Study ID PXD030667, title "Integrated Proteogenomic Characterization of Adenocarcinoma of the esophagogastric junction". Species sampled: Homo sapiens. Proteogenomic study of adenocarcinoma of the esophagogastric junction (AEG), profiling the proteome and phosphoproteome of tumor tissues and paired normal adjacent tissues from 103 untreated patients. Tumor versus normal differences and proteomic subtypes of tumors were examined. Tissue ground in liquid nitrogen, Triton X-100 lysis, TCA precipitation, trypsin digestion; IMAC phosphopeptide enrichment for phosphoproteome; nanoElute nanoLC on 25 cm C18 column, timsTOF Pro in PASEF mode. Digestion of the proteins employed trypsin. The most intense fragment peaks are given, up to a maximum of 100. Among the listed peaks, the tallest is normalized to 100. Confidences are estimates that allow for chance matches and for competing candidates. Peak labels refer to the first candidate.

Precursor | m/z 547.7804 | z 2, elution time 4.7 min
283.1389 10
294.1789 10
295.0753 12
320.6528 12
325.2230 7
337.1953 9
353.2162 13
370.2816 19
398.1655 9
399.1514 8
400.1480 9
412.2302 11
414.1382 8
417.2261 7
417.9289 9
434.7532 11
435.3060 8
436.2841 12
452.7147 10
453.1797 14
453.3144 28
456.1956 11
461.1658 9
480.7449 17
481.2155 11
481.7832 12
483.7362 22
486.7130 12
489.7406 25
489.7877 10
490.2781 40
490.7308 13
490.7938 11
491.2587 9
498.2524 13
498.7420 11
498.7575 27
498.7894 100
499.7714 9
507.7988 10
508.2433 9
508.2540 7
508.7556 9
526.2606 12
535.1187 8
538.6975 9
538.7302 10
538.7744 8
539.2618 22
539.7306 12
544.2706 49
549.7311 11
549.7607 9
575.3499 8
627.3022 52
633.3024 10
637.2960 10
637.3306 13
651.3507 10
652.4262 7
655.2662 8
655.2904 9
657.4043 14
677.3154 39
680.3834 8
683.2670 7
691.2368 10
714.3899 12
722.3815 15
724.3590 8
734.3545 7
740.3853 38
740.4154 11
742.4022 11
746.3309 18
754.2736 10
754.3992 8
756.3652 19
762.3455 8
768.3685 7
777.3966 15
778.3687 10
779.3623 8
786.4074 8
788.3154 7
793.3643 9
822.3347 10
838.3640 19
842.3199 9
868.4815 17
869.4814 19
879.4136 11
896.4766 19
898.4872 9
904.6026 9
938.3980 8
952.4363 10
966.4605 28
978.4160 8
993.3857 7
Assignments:
- 370.2816: b3
- 398.1655: int(PEGN)
- 434.7532: y8-H3PO4++
- 453.3144: b4-H3PO4
- 483.7362: y8++
- 498.7894: precursor-H3PO4++
- 526.2606: y5-H2O
- 538.7744: precursor-H2O++
- 539.2618: precursor-NH3++
- 544.2706: y5
- 627.3022: y6-H3PO4
- 740.3853: y7-H3PO4
- 777.3966: b6
- 838.3640: y7
- 868.4815: y8-H3PO4
- 869.4814: y8-H3PO4 M+1
- 966.4605: y8
Best candidate: KKLT(ph)PEGNK [0.99]
Mass error: -6.4 ppm | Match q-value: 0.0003 | Protein: TBC1 domain family member 2B (TBC1D2B, Q9UPU7) | Neutral mass: 1093.546 Da | Stretches of unproven order: P5-E6, G7-K9